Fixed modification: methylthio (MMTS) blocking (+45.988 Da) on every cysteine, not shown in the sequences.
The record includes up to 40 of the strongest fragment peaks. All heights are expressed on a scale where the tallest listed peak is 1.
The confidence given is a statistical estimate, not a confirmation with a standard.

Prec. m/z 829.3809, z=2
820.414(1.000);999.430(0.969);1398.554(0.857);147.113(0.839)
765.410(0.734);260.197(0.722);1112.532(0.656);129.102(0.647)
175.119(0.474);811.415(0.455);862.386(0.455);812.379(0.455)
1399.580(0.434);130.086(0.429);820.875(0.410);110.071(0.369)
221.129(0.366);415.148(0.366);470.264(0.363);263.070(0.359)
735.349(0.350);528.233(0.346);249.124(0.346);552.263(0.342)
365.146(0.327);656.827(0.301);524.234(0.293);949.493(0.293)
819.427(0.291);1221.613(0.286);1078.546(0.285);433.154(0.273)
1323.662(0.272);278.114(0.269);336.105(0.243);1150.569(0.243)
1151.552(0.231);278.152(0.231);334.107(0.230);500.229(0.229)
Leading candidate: DTESLLHDENEDLK (very strong)
Molecular formula: C68H108N18O30
Calculated mass: 1656.7479 Da
Precursor error: -0.4 ppm
Intensity explained: 46%
Bond coverage: 7 of 13
Protein: Peptide chain release factor 1-like, mitochondrial (Mtrf1l, Q4V7E5)
Position in protein: 73-86
Protein's organism: Rattus norvegicus
Order not fixed by the main ion series: D1-E3, D8-D12
Interpreted peaks: 110.071 = immonium H | 129.102 = y1-H2O | 130.086 = y1-NH3 | 147.113 = y1 | 260.197 = y2 | 415.148 = b4-H2O | 433.154 = b4 | 500.229 = y8^2+ | 528.233 = b5-H2O | 656.827 = y11^2+ | 820.875 = parent-NH3^2+ | 862.386 = y7 | 999.430 = y8 | 1112.532 = y9 | 1398.554 = b12

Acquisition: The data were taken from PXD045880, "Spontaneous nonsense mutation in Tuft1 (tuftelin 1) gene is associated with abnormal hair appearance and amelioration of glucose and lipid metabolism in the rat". The sample comes from Rattus norvegicus. The sample: strain: BXH6 recombinant inbred; material: liver; genotype: Tuft1 nonsense mutant. The enzyme used for digestion was trypsin. For these measurements the instrument was Orbitrap Exploris 480 and fragmentation was done by HCD.